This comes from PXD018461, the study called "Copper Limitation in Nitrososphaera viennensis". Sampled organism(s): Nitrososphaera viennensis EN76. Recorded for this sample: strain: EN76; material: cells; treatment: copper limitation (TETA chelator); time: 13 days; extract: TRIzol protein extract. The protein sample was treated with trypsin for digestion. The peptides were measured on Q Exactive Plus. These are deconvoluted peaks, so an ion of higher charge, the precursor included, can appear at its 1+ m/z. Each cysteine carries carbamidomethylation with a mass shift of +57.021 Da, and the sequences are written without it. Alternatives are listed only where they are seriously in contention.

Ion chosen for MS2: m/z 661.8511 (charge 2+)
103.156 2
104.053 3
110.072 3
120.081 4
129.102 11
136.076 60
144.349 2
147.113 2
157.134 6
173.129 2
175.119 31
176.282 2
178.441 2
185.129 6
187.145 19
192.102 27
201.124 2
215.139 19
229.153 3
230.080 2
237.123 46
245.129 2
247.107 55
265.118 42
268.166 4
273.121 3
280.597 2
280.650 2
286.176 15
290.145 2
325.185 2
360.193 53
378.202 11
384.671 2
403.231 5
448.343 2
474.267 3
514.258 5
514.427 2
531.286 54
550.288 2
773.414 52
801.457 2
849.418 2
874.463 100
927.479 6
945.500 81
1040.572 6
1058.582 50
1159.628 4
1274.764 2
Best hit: YTLATIEGAIDR
Estimated confidence: 99%
Mods: none; Monoisotopic mass: 1321.6878 Da; Error: -0.1 ppm; Intensity explained: 89%; Bond coverage: 10 of 11; Source protein: Cobalt-precorrin-6Y C(5,15)-methyltransferase (cbiE, A0A060HT52); Species: Nitrososphaera viennensis
Marked peaks:
imm(Y) 136.08
int LA-CO 157.13
y1 175.12
int LA 185.13
int TL-CO 187.15
int TL 215.14
a2 237.12
b2-H2O 247.11
b2 265.12
int TLA-H2O 268.17
y2-NH3 273.12
int TLA 286.18
y2 290.15
b3-H2O 360.19
b3 378.20
y3 403.23
y4 474.27
y5-NH3 514.26
y5 531.29
b5 550.29
y7 773.41
y8 874.46
y9 945.50
y10-H2O 1040.57
y10 1058.58
y11 1159.63